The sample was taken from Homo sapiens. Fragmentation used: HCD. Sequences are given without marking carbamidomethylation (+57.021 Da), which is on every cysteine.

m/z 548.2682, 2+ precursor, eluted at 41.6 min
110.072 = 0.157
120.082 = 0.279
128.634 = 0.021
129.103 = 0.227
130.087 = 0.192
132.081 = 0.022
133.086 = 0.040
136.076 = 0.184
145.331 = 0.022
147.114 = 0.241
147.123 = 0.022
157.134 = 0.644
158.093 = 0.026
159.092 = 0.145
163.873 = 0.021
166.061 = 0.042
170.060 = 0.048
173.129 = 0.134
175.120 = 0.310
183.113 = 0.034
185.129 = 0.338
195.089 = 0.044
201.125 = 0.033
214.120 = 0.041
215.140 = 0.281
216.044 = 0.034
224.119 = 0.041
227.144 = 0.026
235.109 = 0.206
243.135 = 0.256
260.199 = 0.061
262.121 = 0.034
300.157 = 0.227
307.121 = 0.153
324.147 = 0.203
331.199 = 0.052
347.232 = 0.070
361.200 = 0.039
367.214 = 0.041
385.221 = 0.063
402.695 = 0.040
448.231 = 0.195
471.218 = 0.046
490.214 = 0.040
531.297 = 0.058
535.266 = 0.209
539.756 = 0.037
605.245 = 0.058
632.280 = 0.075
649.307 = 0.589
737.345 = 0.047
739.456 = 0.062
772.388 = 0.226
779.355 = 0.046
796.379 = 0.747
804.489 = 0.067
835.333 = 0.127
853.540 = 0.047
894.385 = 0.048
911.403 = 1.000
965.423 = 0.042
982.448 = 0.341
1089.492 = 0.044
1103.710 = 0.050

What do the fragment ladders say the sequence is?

The precursor ion (m/z 548.2682, charge 2+) has a neutral mass of 1094.522 Da.

Beginning at water plus a proton (19.018), read the y ions from the C-terminus:
y1 175.120: +156.102 = R
y2 361.200: +186.080 = W
y3 448.231: +87.031 = S
y4 535.266: +87.035 = S
y5 649.307: +114.041 = N
y6 796.379: +147.072 = F
y7 911.403: +115.024 = D
y8 982.448: +71.045 = A
What is left from the last y ion to MH+: 113.08 = L/I

b series, N-terminal residue first, counted from a proton (1.007):
b2 185.129: +184.122 = a gap, perhaps A + L/I
b3 300.157: +115.028 = D

Spectrum assigned to LADFNSSWR (calc. 1094.515 Da). Caveat: nothing in these steps tells L from I.

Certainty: 99%
Interpreted peaks: 120.082 [imm(F)] | 157.134 [a2] | 158.093 [y1-NH3] | 159.092 [imm(W)] | 175.120 [y1] | 185.129 [b2] | 262.121 [FN internal] | 300.157 [b3] | 361.200 [y2] | 448.231 [y3] | 535.266 [y4] | 539.756 [precursor-NH3²⁺] | 632.280 [y5-NH3] | 649.307 [y5] | 779.355 [y6-NH3] | 796.379 [y6] | 894.385 [y7-NH3] | 911.403 [y7] | 965.423 [y8-NH3] | 982.448 [y8]